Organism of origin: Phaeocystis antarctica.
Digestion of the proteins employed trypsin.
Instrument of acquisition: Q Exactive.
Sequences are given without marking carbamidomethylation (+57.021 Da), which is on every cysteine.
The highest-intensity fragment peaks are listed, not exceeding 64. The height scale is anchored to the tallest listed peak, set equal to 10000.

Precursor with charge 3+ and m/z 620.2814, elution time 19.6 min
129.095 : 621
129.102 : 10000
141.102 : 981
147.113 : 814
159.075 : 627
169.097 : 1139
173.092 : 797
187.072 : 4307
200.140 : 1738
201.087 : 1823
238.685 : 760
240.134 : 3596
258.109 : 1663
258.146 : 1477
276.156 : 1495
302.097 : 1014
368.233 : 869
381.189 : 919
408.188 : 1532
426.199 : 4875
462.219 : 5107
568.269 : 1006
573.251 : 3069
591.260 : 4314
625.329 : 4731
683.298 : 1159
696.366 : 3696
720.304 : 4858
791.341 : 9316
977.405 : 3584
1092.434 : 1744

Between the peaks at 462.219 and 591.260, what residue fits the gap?
Difference 129.041, in line with glutamate (E) (residue mass 129.043).

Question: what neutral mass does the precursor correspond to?
Taking the proton mass 1.00728 off the m/z and then multiplying by 3 gives 1857.822 Da.

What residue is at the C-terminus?
It is lysine (K).

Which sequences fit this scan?
1. AKPAAADAADGEAEEGEEK: 99%

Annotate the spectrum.
129.10 y1-H2O; 791.34 y7; 462.22 y4; 426.20 int(PAAAD); 720.30 y6; 625.33 b7; 591.26 y5; 187.07 int(AD); 696.37 b8; 240.13 int(PAA); 977.41 y9; 573.25 y5-H2O; 201.09 int(EA); 1092.43 y10; 200.14 b2; 258.11 int(AAD); 276.16 y2; 258.15 y2-H2O; 169.10 int(PA); 302.10 int(DGE); 141.10 int(PA-CO); 368.23 b4; 147.11 y1; 173.09 int(EA-CO); 159.08 int(AD-CO)

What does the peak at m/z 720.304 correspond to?
m/z 720.304 corresponds to y6, i.e. the last 6 residues (EEGEEK), charge 1+.

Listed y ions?
y1, y2, y4, y5, y6, y7, y9 and y10.

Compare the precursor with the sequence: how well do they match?
Referenced to the computed m/z of 620.2816, the error is -0.2 ppm.